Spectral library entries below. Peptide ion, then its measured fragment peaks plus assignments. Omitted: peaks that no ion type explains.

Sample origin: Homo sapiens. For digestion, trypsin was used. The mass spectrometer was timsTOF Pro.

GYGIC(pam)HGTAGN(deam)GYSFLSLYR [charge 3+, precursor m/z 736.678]
451.270 ... 16 (y3)
485.717 ... 7 (b10-H2O++)
538.300 ... 100 (y4)
580.737 ... 8 (b12++)
651.387 ... 87 (y5)
653.773 ... 10 (b13-NH3++)
662.267 ... 10 (b13++)
696.784 ... 10 (b14-H2O++)
697.286 ... 16 (b14-NH3++)
798.453 ... 60 (y6)
860.381 ... 18 (b8)
867.474 ... 7 (y7-H2O)
885.484 ... 64 (y7)
900.921 ... 8 (y16-NH3++)
909.422 ... 25 (y16++)
931.399 ... 6 (b9)
988.434 ... 15 (b10)
994.465 ... 28 (y18++)
1048.544 ... 8 (y8)
1160.479 ... 20 (b12)
Posterior probability: 90%

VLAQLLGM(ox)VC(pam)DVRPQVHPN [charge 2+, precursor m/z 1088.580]
213.162 ... 14 (b2)
230.116 ... 24 (y2)
284.201 ... 13 (b3)
367.171 ... 23 (y3)
412.256 ... 13 (b4)
497.346 ... 16 (a5)
525.336 ... 37 (b5)
536.188 ... 22 (internal M(ox)VC(pam)D)
620.413 ... 16 (b6-H2O)
691.353 ... 79 (y6)
769.870 ... 24 (y13++)
847.442 ... 13 (y7)
974.022 ... 55 (b17++)
982.493 ... 13 (y17++)
1056.573 ... 100 (p-CH4SO++)
1061.535 ... 17 (y9)
1079.567 ... 14 (p-H2O++)
1080.067 ... 41 (p-NH3++)
1230.624 ... 13 (b11)
Posterior probability: 99%

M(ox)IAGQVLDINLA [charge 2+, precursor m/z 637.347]
325.188 ... 10 (b4-CH4SO)
332.164 ... 30 (b3)
500.221 ... 13 (b5-NH3)
517.243 ... 30 (b5)
528.263 ... 22 (y5-NH3)
616.313 ... 86 (b6)
658.383 ... 10 (y6)
729.396 ... 46 (b7)
844.422 ... 100 (b8)
940.484 ... 11 (b9-NH3)
957.510 ... 17 (b9)
1071.546 ... 26 (b10)
Posterior probability: 99%